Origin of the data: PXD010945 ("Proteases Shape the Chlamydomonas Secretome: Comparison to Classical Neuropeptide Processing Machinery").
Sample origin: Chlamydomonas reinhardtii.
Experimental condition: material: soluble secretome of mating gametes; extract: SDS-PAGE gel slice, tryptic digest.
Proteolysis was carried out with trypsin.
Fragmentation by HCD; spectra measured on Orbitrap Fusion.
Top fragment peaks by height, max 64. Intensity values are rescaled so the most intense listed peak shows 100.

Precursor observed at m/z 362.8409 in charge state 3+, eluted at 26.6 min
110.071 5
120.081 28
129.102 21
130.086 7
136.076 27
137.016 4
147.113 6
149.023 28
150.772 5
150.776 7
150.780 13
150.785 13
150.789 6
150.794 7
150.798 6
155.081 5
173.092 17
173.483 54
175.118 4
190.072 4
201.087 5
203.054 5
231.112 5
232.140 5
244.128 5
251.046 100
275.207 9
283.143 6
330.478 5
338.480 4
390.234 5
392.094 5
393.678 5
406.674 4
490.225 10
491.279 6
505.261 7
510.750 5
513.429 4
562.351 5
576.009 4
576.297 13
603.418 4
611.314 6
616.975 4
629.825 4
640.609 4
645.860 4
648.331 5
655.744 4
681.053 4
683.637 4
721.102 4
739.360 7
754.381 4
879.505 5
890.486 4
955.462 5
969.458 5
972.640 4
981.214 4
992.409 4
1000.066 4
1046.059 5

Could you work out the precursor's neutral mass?
That works out to 1085.501 Da: (m/z − 1.00728) × 3.

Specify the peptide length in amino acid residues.
Number of residues: 9.

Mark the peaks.
147.113 (y1 +K), 275.207 (y2 +K), 390.234 (y3 +D), 505.261 (y4 +D), 576.297 (y5 +A), 739.360 (y6 +Y), 201.087 (b2 +AE), 129.102 (y1-H2O), 130.086 (y1-NH3), 244.128 (y4-H2O++), 173.092 (a2), 120.081 (immonium F), 136.076 (immonium Y)

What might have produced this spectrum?
AEFYADDKK
How sure: confident, 99%

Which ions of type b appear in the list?
b2.

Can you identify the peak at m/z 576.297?
The peak at m/z 576.297 is y5: the last 5 residues (ADDKK), charge 1+.

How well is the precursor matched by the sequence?
The theoretical m/z is 362.8416, which gives an error of -1.9 ppm.

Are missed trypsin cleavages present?
Total missed: 1 (after K8).